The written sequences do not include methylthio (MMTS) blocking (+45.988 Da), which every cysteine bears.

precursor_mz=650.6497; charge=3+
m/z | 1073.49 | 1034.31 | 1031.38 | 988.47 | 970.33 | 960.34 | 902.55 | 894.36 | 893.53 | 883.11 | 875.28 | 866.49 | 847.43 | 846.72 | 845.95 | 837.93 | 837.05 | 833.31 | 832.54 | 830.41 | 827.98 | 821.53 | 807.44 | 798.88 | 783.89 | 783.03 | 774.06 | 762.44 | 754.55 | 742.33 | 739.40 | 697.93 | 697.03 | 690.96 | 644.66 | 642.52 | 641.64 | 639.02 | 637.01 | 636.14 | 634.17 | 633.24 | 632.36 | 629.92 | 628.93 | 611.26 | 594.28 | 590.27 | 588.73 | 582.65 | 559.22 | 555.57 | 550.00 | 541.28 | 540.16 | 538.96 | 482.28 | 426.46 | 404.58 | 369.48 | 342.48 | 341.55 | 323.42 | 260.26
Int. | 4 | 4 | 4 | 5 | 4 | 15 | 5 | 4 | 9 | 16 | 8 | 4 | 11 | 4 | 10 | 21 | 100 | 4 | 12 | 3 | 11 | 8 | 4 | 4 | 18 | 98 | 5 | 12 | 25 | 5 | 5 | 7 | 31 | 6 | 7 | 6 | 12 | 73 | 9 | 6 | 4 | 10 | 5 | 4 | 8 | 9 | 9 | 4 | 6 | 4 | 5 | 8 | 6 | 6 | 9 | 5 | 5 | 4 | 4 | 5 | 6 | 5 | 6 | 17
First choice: QGTVGDVNTDRPGMFDLK (prob. 99%)
PTMs: none; Theoretical neutral mass: 1948.9313 Da; Precursor error: -2.1 ppm; Matched intensity: 45%; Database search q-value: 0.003; Neutral mass: 1948.927 Da
Fragment annotation: y_2 = 260.26, y_7 = 807.44, y_10^2 = 590.27, y_12^2 = 697.03, y_13^2 = 754.55, y_14^2 = 783.03, y_15^2 = 832.54, y_16^2 = 883.11, b_16^2 = 845.95, b_16-H2O^2 = 837.05, b_17-H2O^2 = 893.53, b_6-H2O or y_9^2 = 540.16

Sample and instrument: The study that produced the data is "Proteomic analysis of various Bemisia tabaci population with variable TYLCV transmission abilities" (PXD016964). The sample was sourced from Bemisia tabaci. Conditions of this sample: material: whole adult insects; medium: cotton seedlings. Peptides were produced with trypsin as the protease. MS instrument: LTQ Orbitrap Velos. Fragment tolerance: 0.5 m/z.